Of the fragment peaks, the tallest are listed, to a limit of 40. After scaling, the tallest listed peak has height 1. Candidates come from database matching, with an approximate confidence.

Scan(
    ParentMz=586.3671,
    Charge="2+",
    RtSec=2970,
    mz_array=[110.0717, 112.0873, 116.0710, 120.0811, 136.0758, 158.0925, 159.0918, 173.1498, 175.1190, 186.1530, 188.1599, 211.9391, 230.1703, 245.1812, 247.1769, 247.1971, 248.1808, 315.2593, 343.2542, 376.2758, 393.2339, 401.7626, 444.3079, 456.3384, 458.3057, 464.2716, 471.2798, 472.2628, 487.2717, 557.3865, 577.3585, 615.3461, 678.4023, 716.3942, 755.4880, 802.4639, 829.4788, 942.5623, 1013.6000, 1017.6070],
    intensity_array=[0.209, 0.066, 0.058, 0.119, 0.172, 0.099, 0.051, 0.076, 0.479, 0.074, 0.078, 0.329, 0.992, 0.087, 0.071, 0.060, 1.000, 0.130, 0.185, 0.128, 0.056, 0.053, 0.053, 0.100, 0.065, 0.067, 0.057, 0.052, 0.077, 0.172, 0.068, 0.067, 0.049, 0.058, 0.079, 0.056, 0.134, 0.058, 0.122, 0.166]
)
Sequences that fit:
  [TMT6plex]-IITPTLER (prob. 0.99)
PTMs: a TMT 6/10/11-plex tag on the N-terminus | Calculated monoisotopic mass: 1170.7175 Da | Intensity explained: 43% | Bonds covered: 5 of 7 | Organism: Synechococcus elongatus
Matched peaks:
* 230.1703 = cleaved tag
* 175.1190 = y1
* 343.2542 = b1
* 557.3865 = b3
* 829.4788 = y7
* 315.2593 = a1
* 456.3384 = b2
* 158.0925 = y1-NH3
* 755.4880 = b5
* 577.3585 = precursor-H2O(2+)
* 615.3461 = y5
* 112.0873 = imm. R-NH3
* 716.3942 = y6

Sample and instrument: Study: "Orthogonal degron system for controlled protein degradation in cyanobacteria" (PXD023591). Material from Synechococcus elongatus PCC 7942 = FACHB-805 was analysed. Conditions of this sample: strain: PCC 7942; method: TMT labelling, nanoLC-MS/MS Q Exactive HF-X, HCD DDA; mixed conditions: uninduced, 2 h induced, 4 h induced degron system (3 replicates each). Protease: trypsin.